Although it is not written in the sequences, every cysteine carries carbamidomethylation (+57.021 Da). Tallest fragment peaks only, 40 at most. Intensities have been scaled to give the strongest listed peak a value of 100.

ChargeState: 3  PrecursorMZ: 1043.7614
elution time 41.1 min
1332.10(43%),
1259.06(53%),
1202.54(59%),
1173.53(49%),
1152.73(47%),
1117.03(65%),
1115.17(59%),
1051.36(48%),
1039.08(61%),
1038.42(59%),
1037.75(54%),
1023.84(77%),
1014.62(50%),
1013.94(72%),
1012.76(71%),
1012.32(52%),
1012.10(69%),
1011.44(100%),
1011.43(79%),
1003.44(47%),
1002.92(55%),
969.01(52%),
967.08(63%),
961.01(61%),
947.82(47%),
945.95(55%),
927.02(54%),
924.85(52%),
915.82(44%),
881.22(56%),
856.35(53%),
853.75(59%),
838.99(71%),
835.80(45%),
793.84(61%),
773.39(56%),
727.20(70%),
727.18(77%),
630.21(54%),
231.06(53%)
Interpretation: DDS[+79.9663]AEEGDLLDDDDNEDRGDDQLELIK (very weak)
Fragment annotation:
1332.10(43%) (?),
1259.06(53%) (?),
1202.54(59%) (?),
1173.53(49%) (y20++),
1152.73(47%) (?),
1117.03(65%) (?),
1115.17(59%) (?),
1051.36(48%) (?),
1039.08(61%) (?),
1038.42(59%) (?),
1037.75(54%) (prec-H2O+++),
1023.84(77%) (?),
1014.62(50%) (?),
1013.94(72%) (?),
1012.76(71%) (?),
1012.32(52%) (b9),
1012.10(69%) (?),
1011.44(100%) (?),
1011.43(79%) (?),
1003.44(47%) (?),
1002.92(55%) (y17++),
969.01(52%) (?),
967.08(63%) (?),
961.01(61%) (?),
947.82(47%) (?),
945.95(55%) (?),
927.02(54%) (?),
924.85(52%) (?),
915.82(44%) (?),
881.22(56%) (b8-H2O),
856.35(53%) (?),
853.75(59%) (?),
838.99(71%) (?),
835.80(45%) (?),
793.84(61%) (?),
773.39(56%) (?),
727.20(70%) (?),
727.18(77%) (b6),
630.21(54%) (?),
231.06(53%) (b2)

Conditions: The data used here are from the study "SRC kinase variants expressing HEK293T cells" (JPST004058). Species sampled: Homo sapiens. HEK293T cells expressing GFP-fused SRC kinase domain variants were compared with GFP-only control cells. Phosphopeptides were enriched and analysed by phosphoproteomics to study the effects of the variants. Protein cleavage by trypsin.